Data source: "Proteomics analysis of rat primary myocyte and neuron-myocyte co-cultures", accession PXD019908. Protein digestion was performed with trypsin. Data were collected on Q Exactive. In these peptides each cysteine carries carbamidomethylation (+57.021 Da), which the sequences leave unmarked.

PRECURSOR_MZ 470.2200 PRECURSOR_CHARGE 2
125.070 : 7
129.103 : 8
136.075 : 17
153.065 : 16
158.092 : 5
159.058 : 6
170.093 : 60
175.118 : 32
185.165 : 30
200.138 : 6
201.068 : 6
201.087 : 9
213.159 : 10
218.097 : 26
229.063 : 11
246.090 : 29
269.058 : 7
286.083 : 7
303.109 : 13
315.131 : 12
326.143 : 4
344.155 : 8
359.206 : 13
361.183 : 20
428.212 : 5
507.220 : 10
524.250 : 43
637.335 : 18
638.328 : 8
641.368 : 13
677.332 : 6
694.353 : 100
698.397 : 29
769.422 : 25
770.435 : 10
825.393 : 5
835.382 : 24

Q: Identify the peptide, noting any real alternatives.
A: NMGLYGER
Match probability: 99%
Not ruled out: none in contention

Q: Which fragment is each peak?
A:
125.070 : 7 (?)
129.103 : 8 (?)
136.075 : 17 (Y immonium)
153.065 : 16 (?)
158.092 : 5 (y1-NH3)
159.058 : 6 (?)
170.093 : 60 (?)
175.118 : 32 (y1)
185.165 : 30 (?)
200.138 : 6 (?)
201.068 : 6 (?)
201.087 : 9 (?)
213.159 : 10 (?)
218.097 : 26 (a2)
229.063 : 11 (b2-NH3)
246.090 : 29 (b2)
269.058 : 7 (?)
286.083 : 7 (b3-NH3)
303.109 : 13 (b3)
315.131 : 12 (?)
326.143 : 4 (?)
344.155 : 8 (y3-NH3)
359.206 : 13 (?)
361.183 : 20 (y3)
428.212 : 5 (?)
507.220 : 10 (y4-NH3)
524.250 : 43 (y4)
637.335 : 18 (y5)
638.328 : 8 (?)
641.368 : 13 (?)
677.332 : 6 (y6-NH3)
694.353 : 100 (y6)
698.397 : 29 (?)
769.422 : 25 (?)
770.435 : 10 (?)
825.393 : 5 (y7)
835.382 : 24 (?)